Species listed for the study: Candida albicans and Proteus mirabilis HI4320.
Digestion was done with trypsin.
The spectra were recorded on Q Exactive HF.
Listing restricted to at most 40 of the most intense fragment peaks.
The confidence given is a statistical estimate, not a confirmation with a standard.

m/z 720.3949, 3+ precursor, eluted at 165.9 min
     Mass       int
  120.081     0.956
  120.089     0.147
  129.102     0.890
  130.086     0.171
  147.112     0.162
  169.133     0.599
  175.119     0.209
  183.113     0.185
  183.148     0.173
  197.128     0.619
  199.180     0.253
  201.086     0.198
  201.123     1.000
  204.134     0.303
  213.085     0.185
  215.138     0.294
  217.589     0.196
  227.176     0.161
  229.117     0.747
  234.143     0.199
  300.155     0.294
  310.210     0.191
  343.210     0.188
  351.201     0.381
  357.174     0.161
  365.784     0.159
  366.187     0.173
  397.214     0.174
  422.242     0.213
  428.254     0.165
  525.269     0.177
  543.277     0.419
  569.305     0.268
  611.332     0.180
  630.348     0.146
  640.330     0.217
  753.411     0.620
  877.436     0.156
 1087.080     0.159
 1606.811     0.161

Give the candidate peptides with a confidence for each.
DLAKDPIPVLDQATLFAFGK (firm)

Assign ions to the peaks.
120.081 = imm F, 129.102 = y1-H2O, 130.086 = y1-NH3, 147.112 = y1, 169.133 = internal-PV-CO, 197.128 = internal-PV, 201.123 = a2, 204.134 = y2, 213.085 = internal-DP, 215.138 = internal-TL, 229.117 = b2, 300.155 = b3, 310.210 = internal-IPV, 351.201 = y3, 357.174 = internal-LDQ, 422.242 = y4, 428.254 = b4, 525.269 = b5-H2O, 543.277 = b5, 569.305 = y5, 640.330 = b6, 753.411 = b7